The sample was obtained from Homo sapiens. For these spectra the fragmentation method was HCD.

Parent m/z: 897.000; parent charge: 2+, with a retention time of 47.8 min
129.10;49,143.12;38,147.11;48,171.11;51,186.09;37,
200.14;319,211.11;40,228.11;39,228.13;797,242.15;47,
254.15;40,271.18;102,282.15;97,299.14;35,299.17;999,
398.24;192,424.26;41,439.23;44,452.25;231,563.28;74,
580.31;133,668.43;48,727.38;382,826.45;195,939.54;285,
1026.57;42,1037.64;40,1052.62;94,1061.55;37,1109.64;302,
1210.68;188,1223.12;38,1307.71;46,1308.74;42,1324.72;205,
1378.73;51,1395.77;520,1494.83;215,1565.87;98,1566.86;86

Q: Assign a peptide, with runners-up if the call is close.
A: NLAVANTGILVFQGFTK
Confidence in the match: 99%

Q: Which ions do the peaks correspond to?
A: [(299.17, "b3"), (228.13, "b2"), (1395.77, "y13"), (727.38, "y6"), (200.14, "a2"), (1109.64, "y10"), (939.54, "y8"), (452.25, "y4"), (1494.83, "y14"), (1324.72, "y12"), (826.45, "y7"), (398.24, "b4"), (1210.68, "y11"), (580.31, "y5"), (271.18, "a3"), (1565.87, "y15"), (282.15, "b3-NH3"), (1052.62, "y9"), (563.28, "y5-NH3"), (171.11, "internal AV"), (1378.73, "y13-NH3"), (129.10, "y1-H2O"), (147.11, "y1"), (242.15, "internal AVA"), (1307.71, "y12-NH3"), (211.11, "b2-NH3"), (143.12, "internal AV-CO"), (186.09, "internal AN")]

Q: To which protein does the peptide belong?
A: FERM, ARHGEF and pleckstrin domain-containing protein 1 (FARP1, Q9Y4F1), residues 241 to 257.

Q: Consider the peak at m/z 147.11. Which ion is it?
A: m/z: 147.11 | Ion: y1 | Description: the last residue (K), charge 1+

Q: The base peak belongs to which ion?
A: The peak at m/z 299.17 comes from b3, that is, the first 3 residues (NLA), charge 1+.

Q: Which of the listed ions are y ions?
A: y1, y4, y5, y6, y7, y8, y9, y10, y11, y12, y13, y14 and y15.